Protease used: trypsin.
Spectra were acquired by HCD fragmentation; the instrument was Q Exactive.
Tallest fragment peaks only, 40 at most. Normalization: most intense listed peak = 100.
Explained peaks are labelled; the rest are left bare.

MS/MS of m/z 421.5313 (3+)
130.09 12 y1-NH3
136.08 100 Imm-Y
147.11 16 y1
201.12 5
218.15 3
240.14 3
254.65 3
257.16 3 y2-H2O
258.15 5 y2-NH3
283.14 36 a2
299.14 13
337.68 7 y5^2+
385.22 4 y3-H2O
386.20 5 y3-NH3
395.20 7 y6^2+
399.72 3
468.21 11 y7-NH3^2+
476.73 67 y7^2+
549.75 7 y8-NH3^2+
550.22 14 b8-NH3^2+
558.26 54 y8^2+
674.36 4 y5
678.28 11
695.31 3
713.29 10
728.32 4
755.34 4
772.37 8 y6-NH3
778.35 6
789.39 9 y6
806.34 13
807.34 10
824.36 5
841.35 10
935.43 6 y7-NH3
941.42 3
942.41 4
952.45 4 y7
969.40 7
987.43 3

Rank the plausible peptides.
FYYDRDQQK (confidence 99%)

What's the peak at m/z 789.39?
The peak at m/z 789.39 is the ion y6, which here means the last 6 residues (DRDQQK), charge 1+.

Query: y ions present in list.
y1, y5, y6, y7 and y8.